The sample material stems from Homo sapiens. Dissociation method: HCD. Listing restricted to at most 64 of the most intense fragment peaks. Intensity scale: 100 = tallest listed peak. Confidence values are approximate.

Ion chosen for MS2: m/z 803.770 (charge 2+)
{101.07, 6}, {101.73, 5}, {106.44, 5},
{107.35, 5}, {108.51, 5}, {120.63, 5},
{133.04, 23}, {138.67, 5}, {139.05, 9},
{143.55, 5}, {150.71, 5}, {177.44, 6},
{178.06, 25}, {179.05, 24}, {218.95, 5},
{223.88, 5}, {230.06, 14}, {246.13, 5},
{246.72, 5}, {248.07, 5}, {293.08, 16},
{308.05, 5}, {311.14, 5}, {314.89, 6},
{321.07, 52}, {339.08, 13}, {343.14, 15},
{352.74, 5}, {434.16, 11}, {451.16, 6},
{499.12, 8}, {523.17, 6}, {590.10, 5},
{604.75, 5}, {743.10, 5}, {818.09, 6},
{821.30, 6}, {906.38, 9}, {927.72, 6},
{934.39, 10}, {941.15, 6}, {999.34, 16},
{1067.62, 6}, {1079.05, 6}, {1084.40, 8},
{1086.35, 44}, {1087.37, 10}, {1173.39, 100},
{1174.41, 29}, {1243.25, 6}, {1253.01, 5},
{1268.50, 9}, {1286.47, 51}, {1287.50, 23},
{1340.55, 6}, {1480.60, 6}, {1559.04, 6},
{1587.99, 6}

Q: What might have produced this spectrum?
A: C[Carbamidomethyl]C[Carbamidomethyl]ISSC[Carbamidomethyl]C[Carbamidomethyl]RPSC[Carbamidomethyl]C[Carbamidomethyl] (99%)

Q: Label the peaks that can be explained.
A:
- 179.05: y_1 +C[Carbamidomethyl]
- 339.08: y_2 +C[Carbamidomethyl]
- 523.17: y_4 +PS
- 999.34: y_7 +C[Carbamidomethyl]C[Carbamidomethyl]R
- 1086.35: y_8 +S
- 1173.39: y_9 +S
- 1286.47: y_10 +I
- 321.07: b_2 +C[Carbamidomethyl]C[Carbamidomethyl]
- 434.16: b_3 +I
- 133.04: a_1
- 293.08: a_2
- 230.06: internal SC[Carbamidomethyl]-18
- 248.07: internal SC[Carbamidomethyl]

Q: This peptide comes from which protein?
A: Keratin-associated protein 4-3 (KRTAP4-3, Q9BYR4), residues 44 to 55; number of other genes with the same peptide: 5.

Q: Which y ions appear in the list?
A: y1, y2, y4, y7, y8, y9 and y10.

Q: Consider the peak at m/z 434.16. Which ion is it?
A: The ion b_3 gives the peak at m/z 434.16; it corresponds to the first 3 residues (CCI), charge 1+.

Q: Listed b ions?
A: b2 and b3.